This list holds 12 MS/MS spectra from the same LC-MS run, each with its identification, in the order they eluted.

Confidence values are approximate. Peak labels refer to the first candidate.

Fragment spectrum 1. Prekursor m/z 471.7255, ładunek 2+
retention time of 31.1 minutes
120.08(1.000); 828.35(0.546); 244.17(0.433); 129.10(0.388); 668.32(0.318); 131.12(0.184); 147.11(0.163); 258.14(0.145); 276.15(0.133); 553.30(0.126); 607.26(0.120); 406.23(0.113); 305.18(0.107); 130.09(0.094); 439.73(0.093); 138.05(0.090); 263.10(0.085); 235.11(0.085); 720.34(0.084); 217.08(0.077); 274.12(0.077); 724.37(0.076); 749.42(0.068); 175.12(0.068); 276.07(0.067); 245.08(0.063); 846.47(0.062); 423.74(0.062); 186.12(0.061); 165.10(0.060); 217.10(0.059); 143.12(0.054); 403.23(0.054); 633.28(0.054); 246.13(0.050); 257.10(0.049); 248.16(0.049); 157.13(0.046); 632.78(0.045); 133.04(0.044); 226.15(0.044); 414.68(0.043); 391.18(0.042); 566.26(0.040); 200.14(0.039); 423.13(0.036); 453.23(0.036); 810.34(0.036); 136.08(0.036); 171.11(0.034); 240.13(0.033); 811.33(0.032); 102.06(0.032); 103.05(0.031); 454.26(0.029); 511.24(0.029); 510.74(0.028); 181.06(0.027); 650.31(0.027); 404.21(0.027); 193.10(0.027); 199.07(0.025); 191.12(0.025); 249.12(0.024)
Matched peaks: 147.11 (y1 +K), 248.16 (y2 +T), 305.18 (y3 +G), 406.23 (y4 +T), 553.30 (y5 +F), 668.32 (y6 +D), 828.35 (y7 +C[+57.0215]), 414.68 (y7^2+), 274.12 (b2 +IC[+57.0215]), 129.10 (y1-H2O), 130.09 (y1-NH3), 650.31 (y6-H2O), 810.34 (y7-H2O), 811.33 (y7-NH3), 246.13 (a2), 235.11 (internal-DF-CO), 249.12 (internal-FT), 263.10 (internal-DF), 276.07 (internal-C[+57.0215]D), 423.13 (internal-C[+57.0215]DF), 120.08 (F immonium), 133.04 (C(cam) immonium)
Proposed sequence: IC[+57.0215]DFTGTK isolated at M+1
Certainty: high

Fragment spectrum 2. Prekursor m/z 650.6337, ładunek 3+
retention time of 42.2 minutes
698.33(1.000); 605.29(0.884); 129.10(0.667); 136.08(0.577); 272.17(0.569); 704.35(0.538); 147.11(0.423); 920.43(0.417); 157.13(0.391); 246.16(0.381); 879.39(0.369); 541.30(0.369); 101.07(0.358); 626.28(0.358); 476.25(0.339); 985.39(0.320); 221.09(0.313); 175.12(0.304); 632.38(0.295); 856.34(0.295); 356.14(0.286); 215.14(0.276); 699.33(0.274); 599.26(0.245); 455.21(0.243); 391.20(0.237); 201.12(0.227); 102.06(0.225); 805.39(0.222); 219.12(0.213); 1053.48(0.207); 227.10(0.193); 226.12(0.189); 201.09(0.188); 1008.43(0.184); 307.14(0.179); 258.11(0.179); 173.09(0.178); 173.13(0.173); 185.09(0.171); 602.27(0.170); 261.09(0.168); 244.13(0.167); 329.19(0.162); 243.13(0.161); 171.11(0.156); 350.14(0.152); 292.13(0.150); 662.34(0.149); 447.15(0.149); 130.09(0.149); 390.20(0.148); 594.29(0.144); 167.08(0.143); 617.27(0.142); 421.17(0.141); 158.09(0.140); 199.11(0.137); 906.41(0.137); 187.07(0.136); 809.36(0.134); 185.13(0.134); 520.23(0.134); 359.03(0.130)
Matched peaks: 175.12 (y1 +R), 246.16 (y2 +A), 476.25 (y4 +TE), 605.29 (y5 +E), 704.35 (y6 +V), 920.43 (y8 +DT), 626.28 (y11^2+ +PSM[+15.9949]), 244.13 (b2 +KD), 599.26 (b5 +PEE), 698.33 (b6 +V), 158.09 (y1-NH3), 617.27 (y11-H2O^2+), 226.12 (b2-H2O), 227.10 (b2-NH3), 356.14 (internal-PEE), 447.15 (internal-PSM[+15.9949]D), 455.21 (internal-PEEV), 102.06 (E immonium)
Proposed sequence: KDPEEVPSM[+15.9949]DTVETEAR isolated at M+1
Certainty: high

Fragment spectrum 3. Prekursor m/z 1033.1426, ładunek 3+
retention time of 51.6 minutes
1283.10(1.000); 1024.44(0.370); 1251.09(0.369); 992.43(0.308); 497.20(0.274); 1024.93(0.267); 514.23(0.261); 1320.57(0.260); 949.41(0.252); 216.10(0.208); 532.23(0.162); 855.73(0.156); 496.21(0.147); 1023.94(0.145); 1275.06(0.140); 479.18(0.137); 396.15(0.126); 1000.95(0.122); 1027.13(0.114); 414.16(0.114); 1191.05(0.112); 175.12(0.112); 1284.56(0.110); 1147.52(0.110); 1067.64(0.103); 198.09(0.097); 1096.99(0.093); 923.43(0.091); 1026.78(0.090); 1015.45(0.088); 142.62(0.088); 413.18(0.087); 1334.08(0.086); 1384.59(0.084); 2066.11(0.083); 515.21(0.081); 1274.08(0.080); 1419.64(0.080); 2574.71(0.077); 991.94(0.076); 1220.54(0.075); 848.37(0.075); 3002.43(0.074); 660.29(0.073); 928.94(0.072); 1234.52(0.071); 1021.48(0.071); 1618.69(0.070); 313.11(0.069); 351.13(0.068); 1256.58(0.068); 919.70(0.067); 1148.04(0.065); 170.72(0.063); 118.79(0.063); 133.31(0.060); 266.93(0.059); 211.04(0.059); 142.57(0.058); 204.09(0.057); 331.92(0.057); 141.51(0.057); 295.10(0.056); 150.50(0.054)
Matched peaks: 175.12 (y1 +R), 660.29 (y5), 848.37 (y7 +ST), 949.41 (y8 +T), 1320.57 (y12), 1419.64 (y13 +V), 1147.52 (y23^2+), 1191.05 (y24^2+ +S), 1283.10 (y26^2+ +PS), 216.10 (b2 +QS), 532.23 (b5 +NTT), 1251.09 (y26-CH4SO^2+), 1274.08 (y26-H2O^2+), 198.09 (b2-H2O), 313.11 (b3-NH3), 413.18 (b4-H2O), 414.16 (b4-NH3), 514.23 (b5-H2O), 515.21 (b5-NH3), 1234.52 (b13-H2O), 1027.13 (p-NH3^3+)
Proposed sequence: QSNTTPSSTSSSSPASGLVTGNVTSTSM[+15.9949]NHR isolated at M+1
Certainty: fairly high

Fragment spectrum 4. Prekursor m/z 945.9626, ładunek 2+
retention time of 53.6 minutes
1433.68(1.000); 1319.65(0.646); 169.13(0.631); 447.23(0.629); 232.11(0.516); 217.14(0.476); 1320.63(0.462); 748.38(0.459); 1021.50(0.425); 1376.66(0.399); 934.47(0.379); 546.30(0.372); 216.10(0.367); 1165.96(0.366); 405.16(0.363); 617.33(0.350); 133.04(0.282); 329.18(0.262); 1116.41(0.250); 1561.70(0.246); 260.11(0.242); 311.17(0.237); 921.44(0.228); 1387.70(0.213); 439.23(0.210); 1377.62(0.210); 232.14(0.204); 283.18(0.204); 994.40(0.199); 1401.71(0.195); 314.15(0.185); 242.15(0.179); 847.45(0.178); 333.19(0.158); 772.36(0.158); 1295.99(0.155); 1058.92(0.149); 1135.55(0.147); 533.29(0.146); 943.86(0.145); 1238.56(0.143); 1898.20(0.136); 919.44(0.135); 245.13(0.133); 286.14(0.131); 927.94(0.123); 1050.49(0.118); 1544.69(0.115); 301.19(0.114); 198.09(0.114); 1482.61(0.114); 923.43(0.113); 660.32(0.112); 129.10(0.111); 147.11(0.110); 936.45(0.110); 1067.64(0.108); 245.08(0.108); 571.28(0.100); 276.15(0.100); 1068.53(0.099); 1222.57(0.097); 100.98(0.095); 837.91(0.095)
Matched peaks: 232.14 (y2 +GR), 333.19 (y3 +T), 447.23 (y4 +N), 546.30 (y5 +V), 617.33 (y6 +A), 748.38 (y7 +M), 847.45 (y8 +V), 934.47 (y9 +S), 1021.50 (y10 +S), 1135.55 (y11 +N), 1222.57 (y12 +S), 1319.65 (y13 +P), 660.32 (y13^2+), 1376.66 (y14 +G), 1433.68 (y15 +G), 837.91 (y17^2+ +LQ), 216.10 (b3 +GGT), 329.18 (b4 +L), 571.28 (b7 +QGG), 1544.69 (y16-NH3), 772.36 (y16-H2O^2+), 198.09 (b3-H2O), 311.17 (b4-H2O), 439.23 (b5-H2O), 301.19 (a4), 936.45 (p-H2O^2+), 242.15 (internal-LQ)
Proposed sequence: GGTLQGGPSNSSVMAVNTGR isolated at M+1
Certainty: high

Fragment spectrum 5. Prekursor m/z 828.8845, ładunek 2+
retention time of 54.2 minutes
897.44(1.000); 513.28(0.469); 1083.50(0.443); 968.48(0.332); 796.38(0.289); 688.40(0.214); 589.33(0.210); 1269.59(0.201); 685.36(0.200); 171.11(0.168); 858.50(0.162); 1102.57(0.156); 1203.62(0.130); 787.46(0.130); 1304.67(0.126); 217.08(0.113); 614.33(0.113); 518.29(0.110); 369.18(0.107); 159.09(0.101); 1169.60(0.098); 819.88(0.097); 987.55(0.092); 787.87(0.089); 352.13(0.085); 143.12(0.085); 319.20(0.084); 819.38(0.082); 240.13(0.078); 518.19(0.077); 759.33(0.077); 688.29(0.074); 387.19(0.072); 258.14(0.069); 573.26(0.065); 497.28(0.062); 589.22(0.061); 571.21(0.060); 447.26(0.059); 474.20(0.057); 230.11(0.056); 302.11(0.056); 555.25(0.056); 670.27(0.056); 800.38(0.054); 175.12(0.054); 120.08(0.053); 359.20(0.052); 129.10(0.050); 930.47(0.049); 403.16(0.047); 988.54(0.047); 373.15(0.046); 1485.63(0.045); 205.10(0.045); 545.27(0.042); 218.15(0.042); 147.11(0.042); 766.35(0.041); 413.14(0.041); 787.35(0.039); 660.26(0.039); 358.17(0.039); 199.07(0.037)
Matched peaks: 175.12 (y1 +R), 513.28 (y5), 614.33 (y6 +T), 685.36 (y7 +A), 800.38 (y8 +D), 897.44 (y9 +P), 968.48 (y10 +A), 1083.50 (y11 +D), 1269.59 (y12 +W), 171.11 (b2 +VA), 258.14 (b3 +S), 387.19 (b4 +E), 573.26 (b5 +W), 688.29 (b6 +D), 759.33 (b7 +A), 240.13 (b3-H2O), 369.18 (b4-H2O), 670.27 (b6-H2O), 143.12 (a2), 545.27 (a5), 819.38 (p-H2O^2+), 819.88 (p-NH3^2+), 199.07 (internal-SE-H2O), 217.08 (internal-SE), 302.11 (internal-WD), 373.15 (internal-WDA), 474.20 (internal-ASEW), 518.19 (internal-SEWD), 159.09 (W immonium)
Proposed sequence: VASEWDAPDATPGPSR isolated at M+1
Certainty: high

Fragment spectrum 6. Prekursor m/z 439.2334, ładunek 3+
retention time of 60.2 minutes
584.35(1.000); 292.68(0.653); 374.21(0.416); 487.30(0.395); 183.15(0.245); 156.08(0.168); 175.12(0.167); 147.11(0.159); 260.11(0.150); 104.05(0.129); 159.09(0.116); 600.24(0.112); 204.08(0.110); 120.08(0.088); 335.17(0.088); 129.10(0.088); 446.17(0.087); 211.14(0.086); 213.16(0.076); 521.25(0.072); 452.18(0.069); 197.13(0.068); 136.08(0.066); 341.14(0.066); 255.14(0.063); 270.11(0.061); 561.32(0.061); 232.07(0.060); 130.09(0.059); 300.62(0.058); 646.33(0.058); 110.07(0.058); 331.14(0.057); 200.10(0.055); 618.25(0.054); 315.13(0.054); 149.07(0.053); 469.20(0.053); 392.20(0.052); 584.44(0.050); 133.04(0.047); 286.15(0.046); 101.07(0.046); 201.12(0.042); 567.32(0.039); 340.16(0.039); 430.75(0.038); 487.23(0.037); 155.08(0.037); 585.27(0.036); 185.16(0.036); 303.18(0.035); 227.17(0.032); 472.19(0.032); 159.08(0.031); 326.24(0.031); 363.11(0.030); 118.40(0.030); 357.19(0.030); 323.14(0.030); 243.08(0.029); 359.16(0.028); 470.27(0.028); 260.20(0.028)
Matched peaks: 175.12 (y1 +R), 303.18 (y2 +Q), 374.21 (y3 +A), 487.30 (y4 +L), 584.35 (y5 +P), 292.68 (y5^2+), 260.11 (b2 +MQ), 331.14 (b3 +A), 446.17 (b4 +D), 618.25 (b6 +AT), 286.15 (y2-NH3), 357.19 (y3-NH3), 470.27 (y4-NH3), 567.32 (y5-NH3), 243.08 (b2-NH3), 600.24 (b6-H2O), 183.15 (internal-LP-CO), 200.10 (internal-QA), 211.14 (internal-LP), 315.13 (internal-QAD), 359.16 (internal-ADAT), 101.07 (Q immonium), 104.05 (M immonium)
Proposed sequence: MQADATLPLAQR isolated at M+1
Certainty: high

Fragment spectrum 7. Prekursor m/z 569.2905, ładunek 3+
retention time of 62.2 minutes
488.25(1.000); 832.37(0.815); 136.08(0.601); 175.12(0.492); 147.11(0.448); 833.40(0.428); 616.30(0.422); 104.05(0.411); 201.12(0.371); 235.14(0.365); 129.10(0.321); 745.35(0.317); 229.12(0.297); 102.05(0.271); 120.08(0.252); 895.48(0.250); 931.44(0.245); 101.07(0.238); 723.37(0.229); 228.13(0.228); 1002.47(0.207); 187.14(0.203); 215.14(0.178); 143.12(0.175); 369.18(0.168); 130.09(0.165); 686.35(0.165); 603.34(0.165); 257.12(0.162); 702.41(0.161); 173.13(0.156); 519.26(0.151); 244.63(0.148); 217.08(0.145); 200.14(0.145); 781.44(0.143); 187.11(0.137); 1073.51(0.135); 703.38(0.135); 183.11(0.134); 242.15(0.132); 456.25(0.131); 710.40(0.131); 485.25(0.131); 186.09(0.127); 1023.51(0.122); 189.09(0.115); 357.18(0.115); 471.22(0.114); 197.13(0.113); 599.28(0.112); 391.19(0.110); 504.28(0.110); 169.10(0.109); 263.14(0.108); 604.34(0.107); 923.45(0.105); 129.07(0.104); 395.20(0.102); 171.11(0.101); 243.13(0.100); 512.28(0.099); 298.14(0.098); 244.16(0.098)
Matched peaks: 175.12 (y1 +R), 391.19 (y3 +SE), 488.25 (y4 +P), 244.63 (y4^2+), 616.30 (y5 +Q), 745.35 (y6 +E), 832.37 (y7 +S), 931.44 (y8 +V), 1002.47 (y9 +A), 1073.51 (y10 +A), 263.14 (b2 +VY), 519.26 (b5 +NAA), 703.38 (b7 +IA), 471.22 (y4-NH3), 599.28 (y5-NH3), 686.35 (b7-NH3), 235.14 (a2), 143.12 (internal-AV-CO), 169.10 (internal-VS-H2O), 171.11 (internal-AV), 186.09 (internal-NA), 187.11 (internal-VS), 189.09 (internal-SE-CO), 217.08 (internal-SE), 242.15 (internal-AAV), 257.12 (internal-NAA), 101.07 (Q immonium), 102.05 (E immonium), 136.08 (Y immonium)
Proposed sequence: VYNAAIAAVSEQPSER isolated at M+1
Certainty: high

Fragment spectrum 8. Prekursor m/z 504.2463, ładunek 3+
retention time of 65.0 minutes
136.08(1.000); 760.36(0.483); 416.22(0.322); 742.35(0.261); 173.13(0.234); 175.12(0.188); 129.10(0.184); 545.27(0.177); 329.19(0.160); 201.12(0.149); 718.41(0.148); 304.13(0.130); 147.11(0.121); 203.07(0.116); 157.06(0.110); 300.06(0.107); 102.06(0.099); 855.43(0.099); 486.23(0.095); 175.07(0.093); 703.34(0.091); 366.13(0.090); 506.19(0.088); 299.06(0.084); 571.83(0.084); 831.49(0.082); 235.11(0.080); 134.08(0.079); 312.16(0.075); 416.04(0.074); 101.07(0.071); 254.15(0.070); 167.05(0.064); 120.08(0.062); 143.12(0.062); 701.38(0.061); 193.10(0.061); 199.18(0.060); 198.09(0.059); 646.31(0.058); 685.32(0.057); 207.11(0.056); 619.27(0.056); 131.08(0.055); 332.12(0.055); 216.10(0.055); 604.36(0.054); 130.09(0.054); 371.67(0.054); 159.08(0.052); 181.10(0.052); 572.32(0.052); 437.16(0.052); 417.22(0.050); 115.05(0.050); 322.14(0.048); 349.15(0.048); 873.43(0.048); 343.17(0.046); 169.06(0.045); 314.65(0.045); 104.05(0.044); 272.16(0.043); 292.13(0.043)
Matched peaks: 175.12 (y1 +R), 329.19 (y3 +PG), 416.22 (y4 +S), 545.27 (y5 +E), 646.31 (y6 +T), 703.34 (y7 +G), 760.36 (y8 +G), 873.43 (y9 +I), 203.07 (b2 +SD), 366.13 (b3 +Y), 437.16 (b4 +A), 312.16 (y3-NH3), 314.65 (y6-H2O^2+), 685.32 (y7-H2O), 343.17 (y7-H2O^2+), 742.35 (y8-H2O), 371.67 (y8-H2O^2+), 855.43 (y9-H2O), 506.19 (b5-H2O), 619.27 (b6-H2O), 175.07 (a2), 115.05 (internal-GG), 131.08 (internal-AS-CO), 159.08 (internal-AS), 173.13 (internal-SI-CO), 198.09 (internal-GGT-H2O), 201.12 (internal-SI), 207.11 (internal-YA-CO), 216.10 (internal-GGT), 235.11 (internal-YA), 254.15 (internal-ASI-H2O), 272.16 (internal-ASI), 304.13 (internal-YAS-H2O), 322.14 (internal-YAS), 102.06 (E immonium), 136.08 (Y immonium)
Proposed sequence: SDYASIIGGTESPGR isolated at M+1
Certainty: high

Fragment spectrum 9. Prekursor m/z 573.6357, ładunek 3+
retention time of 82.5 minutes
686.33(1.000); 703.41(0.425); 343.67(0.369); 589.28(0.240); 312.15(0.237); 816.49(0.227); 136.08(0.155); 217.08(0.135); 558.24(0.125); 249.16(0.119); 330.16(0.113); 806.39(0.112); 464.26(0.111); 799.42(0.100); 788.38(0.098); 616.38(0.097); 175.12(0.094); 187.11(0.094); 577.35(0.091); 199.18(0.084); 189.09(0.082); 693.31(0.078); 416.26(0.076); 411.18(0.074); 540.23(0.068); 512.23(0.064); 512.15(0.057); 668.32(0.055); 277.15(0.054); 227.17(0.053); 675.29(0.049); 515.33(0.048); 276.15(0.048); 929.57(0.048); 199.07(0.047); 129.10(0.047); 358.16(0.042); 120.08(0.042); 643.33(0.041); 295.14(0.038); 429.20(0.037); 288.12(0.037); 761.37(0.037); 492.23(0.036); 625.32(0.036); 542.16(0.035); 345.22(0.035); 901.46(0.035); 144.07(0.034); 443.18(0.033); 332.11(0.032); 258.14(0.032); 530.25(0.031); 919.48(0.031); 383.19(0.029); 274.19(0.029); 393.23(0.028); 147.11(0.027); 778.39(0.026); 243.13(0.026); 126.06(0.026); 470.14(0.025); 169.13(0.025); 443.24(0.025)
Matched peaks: 147.11 (y1 +K), 276.15 (y2 +E), 492.23 (y4 +SE), 589.28 (y5 +P), 295.14 (y5^2+), 686.33 (y6 +P), 343.67 (y6^2+), 799.42 (y7 +I), 277.15 (b2 +YL), 693.31 (b6), 806.39 (b7 +L), 919.48 (b8 +L), 129.10 (y1-H2O), 258.14 (y2-H2O), 668.32 (y6-H2O), 675.29 (b6-H2O), 788.38 (b7-H2O), 901.46 (b8-H2O), 249.16 (a2), 778.39 (a7), 189.09 (internal-SE-CO), 199.07 (internal-SE-H2O), 199.18 (internal-LL-CO), 217.08 (internal-SE), 227.17 (internal-LL), 243.13 (internal-EL), 288.12 (internal-TAD), 358.16 (internal-DEL), 411.18 (internal-PPSE), 429.20 (internal-ADEL), 443.18 (internal-PSEE), 540.23 (internal-PPSEE), 136.08 (Y immonium)
Proposed sequence: YLTADELLIPPSEEK isolated at M+1
Certainty: high

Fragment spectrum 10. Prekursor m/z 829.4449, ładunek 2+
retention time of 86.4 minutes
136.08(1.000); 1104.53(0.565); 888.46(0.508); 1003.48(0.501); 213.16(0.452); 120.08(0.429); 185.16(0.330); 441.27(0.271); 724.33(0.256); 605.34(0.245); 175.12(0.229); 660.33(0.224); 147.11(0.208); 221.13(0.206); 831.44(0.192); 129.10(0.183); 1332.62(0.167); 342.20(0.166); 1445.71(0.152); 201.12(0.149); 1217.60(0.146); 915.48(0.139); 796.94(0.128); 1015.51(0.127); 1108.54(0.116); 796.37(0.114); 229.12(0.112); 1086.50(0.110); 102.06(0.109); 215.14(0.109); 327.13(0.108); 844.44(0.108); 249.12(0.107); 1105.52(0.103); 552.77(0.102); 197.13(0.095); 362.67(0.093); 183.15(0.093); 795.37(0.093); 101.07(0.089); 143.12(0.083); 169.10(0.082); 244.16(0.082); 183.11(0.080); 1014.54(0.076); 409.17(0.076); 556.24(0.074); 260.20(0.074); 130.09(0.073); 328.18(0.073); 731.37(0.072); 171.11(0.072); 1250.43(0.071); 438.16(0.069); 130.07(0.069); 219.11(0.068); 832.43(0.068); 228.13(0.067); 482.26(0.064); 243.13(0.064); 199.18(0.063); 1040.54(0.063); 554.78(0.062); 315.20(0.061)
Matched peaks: 175.12 (y1 +R), 605.34 (y5), 831.44 (y7 +PE), 888.46 (y8 +G), 1003.48 (y9 +N[+0.9840]), 1104.53 (y10 +T), 552.77 (y10^2+), 1217.60 (y11 +L), 1445.71 (y13 +LD), 213.16 (b2 +VL), 441.27 (b4 +LD), 185.16 (a2), 197.13 (internal-LT-H2O), 201.12 (internal-LD-CO), 215.14 (internal-LT), 229.12 (internal-LD), 342.20 (internal-LLD), 102.06 (E immonium), 120.08 (F immonium)
Proposed sequence: VLLDLTN[+0.9840]GPEPSFVR
Certainty: high

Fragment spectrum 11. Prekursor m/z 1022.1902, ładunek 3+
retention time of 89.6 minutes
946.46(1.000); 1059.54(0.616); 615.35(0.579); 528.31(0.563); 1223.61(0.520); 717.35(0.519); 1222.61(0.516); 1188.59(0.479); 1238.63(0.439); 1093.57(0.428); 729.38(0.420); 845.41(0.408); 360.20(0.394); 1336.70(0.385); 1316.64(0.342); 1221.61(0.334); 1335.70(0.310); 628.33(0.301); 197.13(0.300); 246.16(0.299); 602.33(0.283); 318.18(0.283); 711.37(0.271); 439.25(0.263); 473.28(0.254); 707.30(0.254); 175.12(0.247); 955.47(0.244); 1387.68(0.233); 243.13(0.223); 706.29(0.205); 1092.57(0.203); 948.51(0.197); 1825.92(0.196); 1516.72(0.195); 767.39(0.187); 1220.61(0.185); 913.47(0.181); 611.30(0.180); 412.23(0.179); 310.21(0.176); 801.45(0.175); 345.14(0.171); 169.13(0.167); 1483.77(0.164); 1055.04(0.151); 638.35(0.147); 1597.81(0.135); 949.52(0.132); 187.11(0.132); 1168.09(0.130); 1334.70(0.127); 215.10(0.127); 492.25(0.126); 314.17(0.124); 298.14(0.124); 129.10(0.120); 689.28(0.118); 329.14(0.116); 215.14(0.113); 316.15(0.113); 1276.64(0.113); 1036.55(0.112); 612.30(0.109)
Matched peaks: 175.12 (y1 +R), 246.16 (y2 +A), 360.20 (y3 +N), 473.28 (y4 +L), 602.33 (y5 +E), 717.35 (y6 +D), 845.41 (y7 +Q), 946.46 (y8 +T), 1059.54 (y9 +L), 1188.59 (y10 +E), 1316.64 (y11 +Q), 1387.68 (y12 +A), 1516.72 (y13 +E), 1825.92 (y16 +PVI), 913.47 (y16^2+), 1055.04 (y19^2+ +PSV), 1168.09 (y21^2+ +PE), 243.13 (b2 +LE), 314.17 (b3 +A), 628.33 (b6 +SQV), 729.38 (b7 +T), 955.47 (b9 +PE), 1238.63 (b12 +PSV), 611.30 (b6-NH3), 711.37 (b7-H2O), 1220.61 (b12-H2O), 215.14 (a2), 169.13 (internal-VP-CO), 187.11 (internal-SV), 197.13 (internal-VP), 310.21 (internal-PVI), 329.14 (internal-EAQ), 345.14 (internal-TQD), 439.25 (internal-PVIE), 638.35 (internal-PVIEAQ), 1221.61 (b12-H2O iso1)
Proposed sequence: LEASQVTPEPSVPVIEAQELTQDELNAR isolated at M+1
Certainty: high

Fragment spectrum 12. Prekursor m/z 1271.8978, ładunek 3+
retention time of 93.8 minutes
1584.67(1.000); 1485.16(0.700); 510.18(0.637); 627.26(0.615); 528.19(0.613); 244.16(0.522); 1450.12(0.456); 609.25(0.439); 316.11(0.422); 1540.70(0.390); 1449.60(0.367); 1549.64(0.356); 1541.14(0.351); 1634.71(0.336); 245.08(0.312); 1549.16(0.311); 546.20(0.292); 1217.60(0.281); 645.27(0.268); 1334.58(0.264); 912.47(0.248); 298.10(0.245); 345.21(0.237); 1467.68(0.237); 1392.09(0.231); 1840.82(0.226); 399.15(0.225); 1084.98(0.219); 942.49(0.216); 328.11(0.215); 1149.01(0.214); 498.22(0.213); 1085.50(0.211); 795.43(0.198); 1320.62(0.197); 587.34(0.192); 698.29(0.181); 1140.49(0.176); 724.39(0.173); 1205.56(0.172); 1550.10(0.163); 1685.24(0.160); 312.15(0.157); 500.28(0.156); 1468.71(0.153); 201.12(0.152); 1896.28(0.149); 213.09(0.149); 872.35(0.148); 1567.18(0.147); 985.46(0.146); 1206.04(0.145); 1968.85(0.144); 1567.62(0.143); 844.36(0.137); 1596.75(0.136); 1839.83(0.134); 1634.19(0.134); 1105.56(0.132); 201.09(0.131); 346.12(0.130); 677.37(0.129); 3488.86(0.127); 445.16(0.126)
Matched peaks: 244.16 (y2 +PK), 345.21 (y3 +T), 587.34 (y5 +EI), 724.39 (y6 +H), 795.43 (y7 +A), 942.49 (y8 +F), 1105.56 (y9 +Y), 1320.62 (y11 +SQ), 1596.75 (y13 +EF), 1839.83 (y16 +GAD), 1968.85 (y17 +E), 1084.98 (y19^2+ +AE), 1149.01 (y20^2+ +Q), 1205.56 (y21^2+ +L), 1334.58 (y23^2+ +EE), 1392.09 (y24^2+ +D), 1449.60 (y25^2+ +D), 1485.16 (y26^2+ +A), 1549.16 (y27^2+ +Q), 1584.67 (y28^2+ +A), 1634.19 (y29^2+ +V), 201.09 (b2 +EA), 316.11 (b3 +D), 445.16 (b4 +E), 546.20 (b5 +T), 645.27 (b6 +V), 844.36 (b8 +AQ), 1140.49 (y20-NH3^2+), 298.10 (b3-H2O), 528.19 (b5-H2O), 627.26 (b6-H2O), 698.29 (b7-H2O), 201.12 (internal-TV), 245.08 (internal-DE), 346.12 (internal-DET)
Proposed sequence: EADETVAQADDEELQAEEGADEFSQYFAHEITPK isolated at M+1
Certainty: high

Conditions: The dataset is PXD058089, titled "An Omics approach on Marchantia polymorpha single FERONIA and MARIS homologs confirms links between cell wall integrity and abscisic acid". organism=Marchantia polymorpha. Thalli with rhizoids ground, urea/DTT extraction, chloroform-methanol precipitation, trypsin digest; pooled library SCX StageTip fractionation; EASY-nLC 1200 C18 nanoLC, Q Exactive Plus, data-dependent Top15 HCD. Sample conditions: run type: fraction series; material: thallus with rhizoids; pooled conditions: Tak-1, Tak-2, Mpfer-1, Mpmri-1; extract: strong cation exchange fractionation; fraction: SCX fraction 5. Digestion was done with trypsin. Peptides were fragmented with HCD and the spectra were recorded on Q Exactive Plus.